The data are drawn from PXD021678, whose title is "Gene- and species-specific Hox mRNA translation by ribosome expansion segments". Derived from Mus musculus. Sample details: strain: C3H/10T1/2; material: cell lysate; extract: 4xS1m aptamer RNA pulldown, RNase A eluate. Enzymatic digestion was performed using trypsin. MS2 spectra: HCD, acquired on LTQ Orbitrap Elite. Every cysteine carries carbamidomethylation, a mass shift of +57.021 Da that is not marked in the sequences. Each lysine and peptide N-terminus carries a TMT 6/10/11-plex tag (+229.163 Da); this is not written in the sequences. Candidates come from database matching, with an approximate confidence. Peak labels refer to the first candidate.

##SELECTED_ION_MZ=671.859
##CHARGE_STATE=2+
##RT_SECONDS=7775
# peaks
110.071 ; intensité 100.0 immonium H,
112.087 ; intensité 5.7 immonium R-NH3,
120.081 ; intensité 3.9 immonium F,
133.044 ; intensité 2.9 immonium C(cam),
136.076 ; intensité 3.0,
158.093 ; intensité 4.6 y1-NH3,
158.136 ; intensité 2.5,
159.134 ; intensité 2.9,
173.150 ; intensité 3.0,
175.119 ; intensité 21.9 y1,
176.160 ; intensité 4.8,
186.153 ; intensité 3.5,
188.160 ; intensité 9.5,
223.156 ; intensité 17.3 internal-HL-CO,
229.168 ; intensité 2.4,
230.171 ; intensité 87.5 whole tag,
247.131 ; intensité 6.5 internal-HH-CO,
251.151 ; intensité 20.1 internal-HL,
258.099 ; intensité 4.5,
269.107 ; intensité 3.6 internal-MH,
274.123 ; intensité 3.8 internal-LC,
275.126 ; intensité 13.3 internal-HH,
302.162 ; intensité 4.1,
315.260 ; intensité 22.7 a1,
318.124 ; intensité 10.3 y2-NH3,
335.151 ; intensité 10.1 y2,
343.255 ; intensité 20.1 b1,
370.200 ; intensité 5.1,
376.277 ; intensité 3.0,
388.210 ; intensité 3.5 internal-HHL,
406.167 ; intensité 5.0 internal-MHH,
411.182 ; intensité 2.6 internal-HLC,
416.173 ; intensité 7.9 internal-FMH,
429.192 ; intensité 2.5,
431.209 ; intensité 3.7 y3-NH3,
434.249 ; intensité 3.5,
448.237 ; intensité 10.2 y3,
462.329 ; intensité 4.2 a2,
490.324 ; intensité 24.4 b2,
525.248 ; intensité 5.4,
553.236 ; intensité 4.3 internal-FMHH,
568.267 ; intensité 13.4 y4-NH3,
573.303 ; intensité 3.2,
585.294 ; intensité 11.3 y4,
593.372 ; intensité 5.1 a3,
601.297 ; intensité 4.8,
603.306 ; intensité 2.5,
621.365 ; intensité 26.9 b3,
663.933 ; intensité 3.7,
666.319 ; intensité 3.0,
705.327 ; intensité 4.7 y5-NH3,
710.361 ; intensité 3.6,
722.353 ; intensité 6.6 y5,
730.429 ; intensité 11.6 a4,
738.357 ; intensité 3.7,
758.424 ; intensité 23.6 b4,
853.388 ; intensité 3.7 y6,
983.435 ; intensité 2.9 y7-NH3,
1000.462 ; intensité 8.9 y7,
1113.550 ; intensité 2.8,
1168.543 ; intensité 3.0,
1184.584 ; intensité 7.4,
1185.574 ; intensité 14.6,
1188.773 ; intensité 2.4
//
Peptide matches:
#1 IFMHHLCR, 99%
Theoretical neutral mass: 1341.7001 Da
Intensity explained: 82%
Bond coverage: 7 of 7
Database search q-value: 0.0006
Neutral mass: 1341.703 Da